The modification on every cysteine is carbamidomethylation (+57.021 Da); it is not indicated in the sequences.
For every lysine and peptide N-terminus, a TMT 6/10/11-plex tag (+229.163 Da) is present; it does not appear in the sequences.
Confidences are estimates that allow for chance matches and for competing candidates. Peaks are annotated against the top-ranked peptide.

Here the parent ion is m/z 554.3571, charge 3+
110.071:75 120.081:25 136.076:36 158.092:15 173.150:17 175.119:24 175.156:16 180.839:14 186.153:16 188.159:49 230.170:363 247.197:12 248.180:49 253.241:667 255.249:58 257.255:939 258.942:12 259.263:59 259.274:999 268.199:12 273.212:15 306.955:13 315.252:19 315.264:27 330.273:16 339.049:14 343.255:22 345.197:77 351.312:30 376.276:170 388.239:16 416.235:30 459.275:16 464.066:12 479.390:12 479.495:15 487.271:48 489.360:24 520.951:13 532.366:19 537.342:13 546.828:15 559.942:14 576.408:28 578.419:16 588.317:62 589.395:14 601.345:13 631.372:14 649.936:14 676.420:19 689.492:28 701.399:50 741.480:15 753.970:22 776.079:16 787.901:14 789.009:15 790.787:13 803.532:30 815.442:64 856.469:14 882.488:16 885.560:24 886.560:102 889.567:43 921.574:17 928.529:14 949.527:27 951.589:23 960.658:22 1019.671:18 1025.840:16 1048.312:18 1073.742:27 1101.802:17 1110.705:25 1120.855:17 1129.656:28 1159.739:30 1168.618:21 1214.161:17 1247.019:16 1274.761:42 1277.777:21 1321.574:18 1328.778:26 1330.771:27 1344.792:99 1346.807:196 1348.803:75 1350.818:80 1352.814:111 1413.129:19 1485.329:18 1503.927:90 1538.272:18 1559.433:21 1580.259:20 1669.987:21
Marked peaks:
y1	376.276
y4	960.658
y5	1073.742
b1	345.197
b2	416.235
b3	487.271
b4	588.317
b5	701.399
b6	815.442
b7	928.529
y8-H2O++	649.936
a2	388.239
a3	459.275
whole tag	230.170
Shortlist:
1. DAATLNLKK	strong, 90%
Modified residues: only the fixed ones; Elemental formula: C66[13C]12H136N15[15N]3O20; Precursor mass error: +0.2 ppm; Bond coverage: 8 of 8; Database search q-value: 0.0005; Protein match: Serine/threonine-protein phosphatase 2A regulatory subunit A (MGAL_10B028679, A0A8B6HB25); Protein positions: 461-469; Organism: Mytilus galloprovincialis; Observed mass: 1660.049 Da

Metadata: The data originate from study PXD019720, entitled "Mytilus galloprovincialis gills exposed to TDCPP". Organism(s): Mytilus galloprovincialis. Conditions of this sample: run type: fraction series; material: gills; mixed conditions: control, solvent control (acetone) and TDCPP 10 µg/L at 7 and 28 days; extract: high pH reversed-phase peptide fraction; fraction: fraction 6. Protease for the digest: trypsin. Run on LTQ Orbitrap Elite.